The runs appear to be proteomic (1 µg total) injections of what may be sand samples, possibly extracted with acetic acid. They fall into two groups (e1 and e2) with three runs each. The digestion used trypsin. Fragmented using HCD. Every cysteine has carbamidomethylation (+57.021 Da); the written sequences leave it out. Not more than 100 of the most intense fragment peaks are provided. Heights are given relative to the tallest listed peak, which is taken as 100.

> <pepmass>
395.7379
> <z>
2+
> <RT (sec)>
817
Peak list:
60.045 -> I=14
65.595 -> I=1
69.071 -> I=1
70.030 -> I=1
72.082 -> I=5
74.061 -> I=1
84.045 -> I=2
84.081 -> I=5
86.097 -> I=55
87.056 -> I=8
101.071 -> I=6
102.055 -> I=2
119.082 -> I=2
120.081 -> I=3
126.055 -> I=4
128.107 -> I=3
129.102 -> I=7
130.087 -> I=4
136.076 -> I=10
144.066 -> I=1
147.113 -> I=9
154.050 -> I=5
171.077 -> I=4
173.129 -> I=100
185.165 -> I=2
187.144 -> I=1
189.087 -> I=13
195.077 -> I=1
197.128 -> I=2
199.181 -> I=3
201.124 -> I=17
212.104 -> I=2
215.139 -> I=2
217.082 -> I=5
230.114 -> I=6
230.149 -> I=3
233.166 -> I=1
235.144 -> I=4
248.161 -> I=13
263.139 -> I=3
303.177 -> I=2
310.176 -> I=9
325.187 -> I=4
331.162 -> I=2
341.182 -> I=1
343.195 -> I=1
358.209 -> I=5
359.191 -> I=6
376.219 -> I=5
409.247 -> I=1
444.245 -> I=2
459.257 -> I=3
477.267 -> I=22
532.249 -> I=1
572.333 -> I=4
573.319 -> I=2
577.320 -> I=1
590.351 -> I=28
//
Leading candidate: SLITQTK [0.99]
Modifications: none | Molecular formula: C34H63N9O12 | Share of listed intensity explained: 76% | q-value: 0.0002 | Observed mass: 789.461 Da | Residues the ladder does not order: S1-L2
Identified fragments: 173.129 a(2), 86.097 L/I immonium, 590.351 y(5), 477.267 y(4), 201.124 b(2), 60.045 a(1), 248.161 y(2), 147.113 y(1), 129.102 y(1)-H2O, 230.114 internal-TQ, 359.191 y(3)-NH3, 101.071 Q immonium, 84.081 K-NH3 immonium, 358.209 y(3)-H2O, 376.219 y(3), 130.087 y(1)-NH3, 325.187 internal-ITQ-H2O, 230.149 y(2)-H2O, 459.257 y(4)-H2O, 573.319 y(5)-NH3, 84.045 Q-NH3 immonium, 212.104 internal-TQ-H2O, 444.245 internal-ITQT, 331.162 internal-TQT, 197.128 internal-IT-H2O, 215.139 internal-IT, 187.144 internal-IT-CO, 343.195 internal-ITQ, 74.061 T immonium